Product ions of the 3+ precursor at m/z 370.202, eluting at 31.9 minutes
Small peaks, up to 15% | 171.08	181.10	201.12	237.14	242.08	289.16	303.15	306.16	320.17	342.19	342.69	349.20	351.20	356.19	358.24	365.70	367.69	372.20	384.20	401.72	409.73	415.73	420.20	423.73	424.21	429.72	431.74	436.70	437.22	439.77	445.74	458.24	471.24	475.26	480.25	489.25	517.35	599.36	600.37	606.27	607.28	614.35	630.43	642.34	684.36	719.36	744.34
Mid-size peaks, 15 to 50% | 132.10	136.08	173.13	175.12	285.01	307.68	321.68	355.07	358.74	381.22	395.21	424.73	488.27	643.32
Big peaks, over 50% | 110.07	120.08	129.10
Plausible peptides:
#1 YRKGHFTSL (0.99)
Matched intensity: 36%; Backbone bonds with an ion: 5 of 8; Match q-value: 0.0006; Organism: Homo sapiens; Neutral mass: 1107.584 Da
Fragment annotation:
immonium F 120.08
immonium H 110.07
y1 132.10
b5 2+ 321.68
immonium Y 136.08
y6-H2O 643.32
b6 2+ 395.21
b5 642.34
b8 2+ 489.25
b8-H2O 2+ 480.25
a5 614.35
b2 320.17
b7 2+ 445.74
y2-H2O 201.12
b7-NH3 2+ 437.22
b2-NH3 303.15

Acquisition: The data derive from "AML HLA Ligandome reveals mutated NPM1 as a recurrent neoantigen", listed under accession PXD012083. Organism of origin: Homo sapiens. Sample conditions: clinical group: acute myeloid leukemia; extract: HLA-bound peptides (immunoprecipitation). Proteolytic digestion was not part of the sample preparation. The data were collected using HCD fragmentation.